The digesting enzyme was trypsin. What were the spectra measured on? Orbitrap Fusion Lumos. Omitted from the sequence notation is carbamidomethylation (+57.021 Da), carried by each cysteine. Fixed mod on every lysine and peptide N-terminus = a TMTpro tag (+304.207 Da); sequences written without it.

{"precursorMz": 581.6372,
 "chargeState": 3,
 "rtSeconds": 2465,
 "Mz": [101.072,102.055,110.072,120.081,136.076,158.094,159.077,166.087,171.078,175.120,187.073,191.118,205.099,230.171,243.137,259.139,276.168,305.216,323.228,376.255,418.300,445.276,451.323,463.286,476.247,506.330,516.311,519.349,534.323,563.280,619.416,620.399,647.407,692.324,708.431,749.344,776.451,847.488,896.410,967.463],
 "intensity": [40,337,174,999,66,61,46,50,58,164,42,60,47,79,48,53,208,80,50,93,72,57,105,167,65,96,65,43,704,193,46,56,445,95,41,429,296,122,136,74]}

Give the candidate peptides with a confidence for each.
  ASALEAFGESAETR (near certain, 99%)

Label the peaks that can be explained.
ion	m/z
imm E	102.055
imm F	120.081
y1-NH3	158.094
int(SA)	159.077
y1	175.120
int(GE)	187.073
int(FG)	205.099
int(LE)	243.137
y2-NH3	259.139
y2	276.168
cleaved tag	305.216
b1	376.255
b2-H2O	445.276
b2	463.286
y4	476.247
a3	506.330
b3-H2O	516.311
b3	534.323
y5	563.280
a4	619.416
b4	647.407
y6	692.324
y7	749.344
b5	776.451
b6	847.488
y8	896.410